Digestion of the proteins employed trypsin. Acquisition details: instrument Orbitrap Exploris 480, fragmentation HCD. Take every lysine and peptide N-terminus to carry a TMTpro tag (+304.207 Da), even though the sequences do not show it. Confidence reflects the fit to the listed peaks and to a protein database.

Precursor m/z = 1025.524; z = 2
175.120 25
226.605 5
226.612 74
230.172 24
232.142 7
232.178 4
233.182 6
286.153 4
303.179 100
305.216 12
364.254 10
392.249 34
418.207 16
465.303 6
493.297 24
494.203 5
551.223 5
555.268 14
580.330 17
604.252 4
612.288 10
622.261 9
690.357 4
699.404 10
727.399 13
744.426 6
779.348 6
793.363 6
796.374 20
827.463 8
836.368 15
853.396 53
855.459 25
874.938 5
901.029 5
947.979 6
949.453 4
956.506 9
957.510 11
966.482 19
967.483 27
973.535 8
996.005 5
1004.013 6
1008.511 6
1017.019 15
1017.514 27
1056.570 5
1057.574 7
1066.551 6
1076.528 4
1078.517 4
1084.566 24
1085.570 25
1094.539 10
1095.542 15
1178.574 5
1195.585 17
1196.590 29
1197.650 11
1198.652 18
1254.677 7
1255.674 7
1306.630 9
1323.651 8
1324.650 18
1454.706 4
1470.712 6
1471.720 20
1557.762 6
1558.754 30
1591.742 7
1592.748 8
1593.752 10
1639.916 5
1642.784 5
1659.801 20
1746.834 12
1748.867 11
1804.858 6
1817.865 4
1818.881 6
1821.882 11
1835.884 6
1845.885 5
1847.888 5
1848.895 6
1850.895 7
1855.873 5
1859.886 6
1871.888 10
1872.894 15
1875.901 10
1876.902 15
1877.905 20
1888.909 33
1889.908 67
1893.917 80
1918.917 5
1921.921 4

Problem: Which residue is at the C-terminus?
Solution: The residue is arginine (R).

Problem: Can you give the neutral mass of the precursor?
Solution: 2049.033 Da. Working: subtract the proton mass 1.00728 from the m/z, then multiply by 2.

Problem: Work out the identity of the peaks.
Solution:
y1 175.120
y2 232.142
y3 303.179
y4 418.207
y5 555.268
y6 612.288
y8 796.374
y9 853.396
y10 966.482
y11 1094.539
y12 1195.585
y13 1323.651
y14 1470.712
y15 1557.762
b1 392.249
b2 493.297
b3 580.330
b4 727.399
b5 855.459
b6 956.506
b7 1084.566
b8 1197.650
b9 1254.677
y3-NH3 286.153
y8-NH3 779.348
y9-NH3 836.368
y10-NH3 949.453
y11-H2O 1076.528
y13-NH3 1306.630
b7-H2O 1066.551
a1 364.254
a2 465.303
a4 699.404
a5 827.463
a7 1056.570
precursor-NH3++ 1017.019
internal PSGHD 494.203
tag ion 305.216
precursor-NH3++ iso1 1017.514
a7 iso1 1057.574
b7 iso1 1085.570
b9 iso1 1255.674

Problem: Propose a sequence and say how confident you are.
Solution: STSFQTQLGPSGHDAGR 99%

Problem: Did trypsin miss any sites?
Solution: There are none.

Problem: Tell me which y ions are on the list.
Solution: y1, y2, y3, y4, y5, y6, y8, y9, y10, y11, y12, y13, y14 and y15.